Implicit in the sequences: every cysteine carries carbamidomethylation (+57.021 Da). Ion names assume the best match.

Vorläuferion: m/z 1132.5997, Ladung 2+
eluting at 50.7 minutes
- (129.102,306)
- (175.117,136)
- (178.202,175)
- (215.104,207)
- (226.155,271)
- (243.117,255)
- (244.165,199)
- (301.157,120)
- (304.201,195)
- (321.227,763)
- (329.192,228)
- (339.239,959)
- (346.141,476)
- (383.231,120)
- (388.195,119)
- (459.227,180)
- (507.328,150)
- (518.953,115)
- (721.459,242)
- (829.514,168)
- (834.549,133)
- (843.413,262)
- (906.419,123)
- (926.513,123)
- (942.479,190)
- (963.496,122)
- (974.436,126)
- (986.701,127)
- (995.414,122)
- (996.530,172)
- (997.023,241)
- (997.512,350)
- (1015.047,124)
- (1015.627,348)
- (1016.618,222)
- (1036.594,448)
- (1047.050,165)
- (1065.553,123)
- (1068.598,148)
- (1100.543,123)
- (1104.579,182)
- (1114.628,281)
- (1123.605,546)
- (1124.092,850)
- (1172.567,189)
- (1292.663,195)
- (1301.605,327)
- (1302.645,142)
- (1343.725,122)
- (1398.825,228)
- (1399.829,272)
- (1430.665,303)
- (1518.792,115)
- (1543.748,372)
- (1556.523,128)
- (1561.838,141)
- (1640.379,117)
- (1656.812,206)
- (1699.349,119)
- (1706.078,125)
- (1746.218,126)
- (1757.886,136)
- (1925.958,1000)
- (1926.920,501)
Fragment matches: y1 at 175.12, y3 at 329.19, y7 at 843.41, y8 at 942.48, y10 at 1172.57, y11 at 1301.61, y12 at 1430.67, y13 at 1543.75, y14 at 1656.81, y15 at 1757.89, y17 at 1925.96, y17²⁺ at 963.50, b2 at 226.16, b3 at 339.24, b5 at 507.33, b7 at 721.46, b8 at 834.55, b18²⁺ at 997.02, b3-H2O at 321.23, p-H2O²⁺ at 1123.61, p-NH3²⁺ at 1124.09, internal-IPAT at 383.23
Putative peptide: KPIPATLLEETEVWAQEGPR [98%]
Modifications: none
Theoretical neutral mass: 2263.1848 Da
Precursor error: -0.0 ppm
Share of listed intensity explained: 49%
Observed mass: 2263.185 Da
Residues whose order the peaks leave open: K1-P2, P4-A5, T11-E12, W14-E17
Another precursor seems to contribute: DVMLENYGNLVSVGLLSSKPK (2+), giving b2 at 215.10, y2 at 244.17, b3 at 346.14, b4 at 459.23, y8 at 829.51, y14 at 1398.83

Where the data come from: Sample details: run type: standard. Precursors were fragmented using HCD. Material: synthetic peptides.